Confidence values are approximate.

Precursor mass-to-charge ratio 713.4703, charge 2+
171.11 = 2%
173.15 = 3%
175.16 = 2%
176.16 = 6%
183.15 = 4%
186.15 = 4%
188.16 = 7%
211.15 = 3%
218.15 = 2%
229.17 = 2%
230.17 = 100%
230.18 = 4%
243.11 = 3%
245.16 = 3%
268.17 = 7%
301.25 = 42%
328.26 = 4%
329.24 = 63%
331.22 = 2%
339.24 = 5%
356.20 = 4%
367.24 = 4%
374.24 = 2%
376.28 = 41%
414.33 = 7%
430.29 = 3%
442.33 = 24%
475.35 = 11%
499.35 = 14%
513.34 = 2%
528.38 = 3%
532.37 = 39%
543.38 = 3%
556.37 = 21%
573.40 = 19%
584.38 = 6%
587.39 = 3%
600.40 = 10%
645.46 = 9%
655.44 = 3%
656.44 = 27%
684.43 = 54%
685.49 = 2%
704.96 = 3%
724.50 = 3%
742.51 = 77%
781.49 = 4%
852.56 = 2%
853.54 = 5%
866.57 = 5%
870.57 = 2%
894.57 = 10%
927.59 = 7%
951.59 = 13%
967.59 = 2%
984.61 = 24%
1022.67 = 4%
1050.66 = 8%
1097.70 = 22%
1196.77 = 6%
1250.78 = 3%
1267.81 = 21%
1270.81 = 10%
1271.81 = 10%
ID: [TMT6plex]-VIGGQPLGVK[TMT6plex] [99%]
Molecular formula: C60[13C]8H118N14[15N]2O16 | Precursor error: +9.8 ppm | Backbone bonds with an ion: 9 of 9 | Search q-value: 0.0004 | Protein's organism: Desulfitobacterium hafniense | Order not shown by the fragments: none
Annotation: whole tag = 230.17, y5 = 742.51, b1 = 329.24, b5 = 684.43, a1 = 301.25, y1 = 376.28, y3 = 532.37, a5 = 656.44, b2 = 442.33, y8 = 984.61, y9 = 1097.70, b4 = 556.37, b3 = 499.35, b8 = 951.59, y2 = 475.35, b7 = 894.57, y4 = 645.46, b9 = 1050.66, y7 = 927.59, internal PLG = 268.17, a2 = 414.33, y6-NH3 = 853.54, a7 = 866.57, internal PL-CO = 183.15, internal IGGQ = 356.20, internal PLGV = 367.24, b6 = 781.49, a9 = 1022.67, internal GGQ = 243.11, internal PL = 211.15, a4 = 528.38, precursor-NH3 2+ = 704.96, y6 = 870.57, internal IG = 171.11, y8-NH3 = 967.59

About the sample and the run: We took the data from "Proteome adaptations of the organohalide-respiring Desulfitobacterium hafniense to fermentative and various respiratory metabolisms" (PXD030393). Sample source (organism): Desulfitobacterium hafniense DCB-2. Recorded for this sample: strain: DCB-2; material: cells; extract: OFF-Gel peptide fraction; fraction: 12. Protease used: trypsin. Mass spectrometer Orbitrap Fusion Lumos, fragmentation HCD.